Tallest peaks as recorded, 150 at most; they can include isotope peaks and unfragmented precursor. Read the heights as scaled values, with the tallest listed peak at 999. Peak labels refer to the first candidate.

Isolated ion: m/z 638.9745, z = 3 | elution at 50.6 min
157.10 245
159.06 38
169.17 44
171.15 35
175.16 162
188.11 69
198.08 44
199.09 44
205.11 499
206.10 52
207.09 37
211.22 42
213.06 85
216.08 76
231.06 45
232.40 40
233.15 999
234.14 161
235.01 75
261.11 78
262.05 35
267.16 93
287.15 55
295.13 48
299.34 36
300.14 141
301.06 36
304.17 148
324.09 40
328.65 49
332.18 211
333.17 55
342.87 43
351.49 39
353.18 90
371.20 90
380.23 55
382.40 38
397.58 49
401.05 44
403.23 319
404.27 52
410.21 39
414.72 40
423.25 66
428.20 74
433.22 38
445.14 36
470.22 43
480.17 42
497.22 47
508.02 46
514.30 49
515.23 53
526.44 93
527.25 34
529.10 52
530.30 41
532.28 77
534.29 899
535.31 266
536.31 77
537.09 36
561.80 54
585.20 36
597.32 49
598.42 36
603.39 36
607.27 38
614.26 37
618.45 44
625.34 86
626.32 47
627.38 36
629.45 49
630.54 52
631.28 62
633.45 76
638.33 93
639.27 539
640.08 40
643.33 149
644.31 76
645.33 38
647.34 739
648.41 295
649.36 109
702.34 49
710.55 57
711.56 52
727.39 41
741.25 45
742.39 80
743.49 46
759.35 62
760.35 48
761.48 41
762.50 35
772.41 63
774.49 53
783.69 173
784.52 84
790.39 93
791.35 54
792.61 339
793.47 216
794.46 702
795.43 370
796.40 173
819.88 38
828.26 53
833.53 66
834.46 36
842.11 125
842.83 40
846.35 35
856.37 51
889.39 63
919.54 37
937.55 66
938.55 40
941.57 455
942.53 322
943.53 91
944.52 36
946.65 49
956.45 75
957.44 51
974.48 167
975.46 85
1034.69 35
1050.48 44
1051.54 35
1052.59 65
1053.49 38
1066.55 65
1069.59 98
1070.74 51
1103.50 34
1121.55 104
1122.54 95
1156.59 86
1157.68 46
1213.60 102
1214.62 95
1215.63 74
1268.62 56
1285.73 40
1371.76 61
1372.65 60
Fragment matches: {"233.15": "b2", "534.29": "y4", "647.34": "y5", "794.46": "y6", "205.11": "a2", "941.57": "y7", "795.43": "y6 M+1", "792.61": "y14^2", "942.53": "y7 M+1", "403.23": "y3", "648.41": "y5 M+1", "157.10": "y1-H2O", "332.18": "b3", "974.48": "b10", "175.16": "y1", "304.17": "y2", "842.11": "y15^2", "1121.55": "b11", "1213.60": "y10", "1069.59": "y8", "1214.62": "y10 M+1", "526.44": "y8-H2O^2", "371.20": "b8-H2O^2", "1156.59": "y9", "975.46": "b10 M+1", "759.35": "b8", "631.28": "b6", "1371.76": "y12", "1372.65": "y12 M+1", "1268.62": "b12", "404.27": "y3 M+1", "1070.74": "y8 M+1", "702.34": "b7", "1157.68": "y9 M+1", "846.35": "b9"}
Proposed sequence: TMVPDSAGSQFFIMVER, probability 0.99
Modifications: none | Molecular formula: C84H131N21O26S2 | Error: +0.1 ppm | Matched intensity: 53% | Backbone bonds with an ion: 14 of 16 | Protein's organism: Ruminiclostridium cellulolyticum | Order not fixed by the main ion series: T1-M2, P4-D5

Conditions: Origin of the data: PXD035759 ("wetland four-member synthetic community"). The sample: organism: Ruminiclostridium cellulolyticum + Desulfovibrio vulgaris + Methanospirillum hungatei + Methanosaeta concilii; strain: H10 + Hildenborough + JF-1 + GP6; material: cells (quad-culture cell pellet); medium: modified VM medium with 10 g/L cellulose. Digestion: trypsin. Instrument: LTQ Orbitrap Elite (fragmentation by HCD). Fragment tolerance: 0.5 m/z.